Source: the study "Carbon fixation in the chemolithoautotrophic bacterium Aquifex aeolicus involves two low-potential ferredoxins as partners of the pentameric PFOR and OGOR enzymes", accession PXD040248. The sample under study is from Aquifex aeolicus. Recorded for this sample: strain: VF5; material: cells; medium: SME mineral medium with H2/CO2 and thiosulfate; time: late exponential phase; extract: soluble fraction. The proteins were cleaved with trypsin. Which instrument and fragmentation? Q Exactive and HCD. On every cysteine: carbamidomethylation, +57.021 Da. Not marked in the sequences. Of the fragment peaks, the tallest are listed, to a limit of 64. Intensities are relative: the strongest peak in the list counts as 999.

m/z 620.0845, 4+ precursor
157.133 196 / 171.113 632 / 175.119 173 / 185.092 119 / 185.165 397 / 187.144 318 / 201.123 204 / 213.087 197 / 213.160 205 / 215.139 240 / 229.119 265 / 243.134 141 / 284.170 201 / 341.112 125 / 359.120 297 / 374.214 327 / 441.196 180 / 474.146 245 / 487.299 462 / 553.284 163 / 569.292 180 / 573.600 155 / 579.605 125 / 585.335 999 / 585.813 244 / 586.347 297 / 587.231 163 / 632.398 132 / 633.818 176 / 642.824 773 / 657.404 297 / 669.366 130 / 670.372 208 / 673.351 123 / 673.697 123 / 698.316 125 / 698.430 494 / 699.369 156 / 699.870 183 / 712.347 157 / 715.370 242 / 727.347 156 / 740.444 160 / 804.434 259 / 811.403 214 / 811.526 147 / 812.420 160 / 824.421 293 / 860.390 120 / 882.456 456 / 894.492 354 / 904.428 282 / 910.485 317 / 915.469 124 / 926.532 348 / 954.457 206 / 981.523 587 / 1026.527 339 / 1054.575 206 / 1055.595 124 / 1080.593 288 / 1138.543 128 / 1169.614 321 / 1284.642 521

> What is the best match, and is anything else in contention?
AVIEKEPDVVIDDGADLISTLHK - confident, 99%

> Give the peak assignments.
171.113: b2, 284.170: y2, 359.120: internal DDGA, 441.196: internal EPDV, 585.335: y5, 633.818: y12-H2O²⁺, 642.824: y12²⁺, 670.372: b6, 699.369: y13²⁺, 699.870: y13²⁺ M+1, 882.456: b8, 926.532: y8, 981.523: b9, 1080.593: b10, 1169.614: y11, 1284.642: y12